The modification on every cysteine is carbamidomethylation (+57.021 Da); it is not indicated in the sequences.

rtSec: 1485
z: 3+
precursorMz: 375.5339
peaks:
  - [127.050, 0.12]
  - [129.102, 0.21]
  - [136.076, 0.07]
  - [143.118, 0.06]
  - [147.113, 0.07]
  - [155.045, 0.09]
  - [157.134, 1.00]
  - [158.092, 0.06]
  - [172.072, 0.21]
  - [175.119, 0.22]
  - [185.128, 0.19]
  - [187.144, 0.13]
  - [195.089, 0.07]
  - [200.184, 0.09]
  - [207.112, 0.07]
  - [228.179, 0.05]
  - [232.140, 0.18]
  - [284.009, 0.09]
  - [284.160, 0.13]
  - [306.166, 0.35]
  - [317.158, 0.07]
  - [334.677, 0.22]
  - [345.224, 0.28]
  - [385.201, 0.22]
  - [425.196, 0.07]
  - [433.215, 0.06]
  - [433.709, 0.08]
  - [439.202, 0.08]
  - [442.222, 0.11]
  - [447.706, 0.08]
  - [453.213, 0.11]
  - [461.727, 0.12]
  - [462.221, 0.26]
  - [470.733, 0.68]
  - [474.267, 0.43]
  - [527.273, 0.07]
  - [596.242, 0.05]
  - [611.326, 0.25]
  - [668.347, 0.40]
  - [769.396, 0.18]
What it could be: {"ALGNTGHEIGR": "secure"}
PTMs: none
Formula: C46H77N17O16
Calculated monoisotopic mass: 1123.5734 Da
Bonds covered: 10 of 10
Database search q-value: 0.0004
Source protein: Dermokine (DMKN, Q6E0U4)
Organism: Homo sapiens
Precursor neutral mass: 1123.580 Da
Termini: one end was not made by the enzyme
What each peak is: 175.12 [y1]; 232.14 [y2]; 345.22 [y3]; 474.27 [y4]; 611.33 [y5]; 306.17 [y5^2]; 668.35 [y6]; 334.68 [y6^2]; 769.40 [y7]; 385.20 [y7^2]; 442.22 [y8^2]; 470.73 [y9^2]; 527.27 [y10^2]; 185.13 [b2]; 158.09 [y1-17]; 433.22 [y8-18^2]; 433.71 [y8-17^2]; 461.73 [y9-18^2]; 462.22 [y9-17^2]; 317.16 [b7-18^2]; 157.13 [a2]; 172.07 [GN internal]; 195.09 [GH internal]

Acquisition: Organism: Homo sapiens. Sample conditions: material: lens fiber cells; extract: urea-insoluble fraction; lens region: cortex. Protease: trypsin. Tandem mass spectra were obtained on Q Exactive by means of HCD fragmentation.